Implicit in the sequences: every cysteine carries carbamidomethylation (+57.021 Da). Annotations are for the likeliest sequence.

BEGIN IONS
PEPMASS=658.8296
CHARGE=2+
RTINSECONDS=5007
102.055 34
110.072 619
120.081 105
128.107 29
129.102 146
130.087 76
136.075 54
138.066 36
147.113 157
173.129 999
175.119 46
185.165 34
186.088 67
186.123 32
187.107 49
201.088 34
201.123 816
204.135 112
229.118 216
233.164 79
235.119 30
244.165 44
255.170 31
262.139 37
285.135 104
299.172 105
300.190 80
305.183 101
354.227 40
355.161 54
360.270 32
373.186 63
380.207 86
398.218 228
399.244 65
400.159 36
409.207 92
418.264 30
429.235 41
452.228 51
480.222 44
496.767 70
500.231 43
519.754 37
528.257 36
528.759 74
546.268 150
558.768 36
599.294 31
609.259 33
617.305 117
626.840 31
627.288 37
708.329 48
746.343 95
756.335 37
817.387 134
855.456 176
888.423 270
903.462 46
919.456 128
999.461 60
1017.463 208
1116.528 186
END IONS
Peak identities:
- y_1, 147.11
- y_2, 262.14
- y_3, 409.21
- y_4, 546.27
- y_5, 617.31
- y_6, 746.34
- y_7, 817.39
- y_8, 888.42
- y_9, 1017.46
- y_10, 1116.53
- y_10++, 558.77
- b_2, 201.12
- b_3, 300.19
- b_4, 429.24
- b_10++, 528.26
- y_1-H2O, 129.10
- y_1-NH3, 130.09
- y_5-H2O, 599.29
- y_9-H2O, 999.46
- y_9-H2O++, 500.23
- a_2, 173.13
- int EA, 201.09
- int VE, 229.12
- int HF, 285.14
- int HFD, 400.16
- Imm-E, 102.06
- Imm-H, 110.07
- Imm-F, 120.08
Sequence: SIVEAAEAHFDK (0.99)
Modifications: none | Formula: C58H89N15O20 | Calculated monoisotopic mass: 1315.6408 Da | Share of listed intensity explained: 69% | Species: Caenorhabditis elegans | Specificity: one end was not made by the enzyme

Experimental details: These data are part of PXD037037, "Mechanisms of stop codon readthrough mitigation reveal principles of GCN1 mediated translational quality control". Organisms in this study: Caenorhabditis elegans and Homo sapiens. Enzyme: trypsin. Instrument: Q Exactive HF, HCD.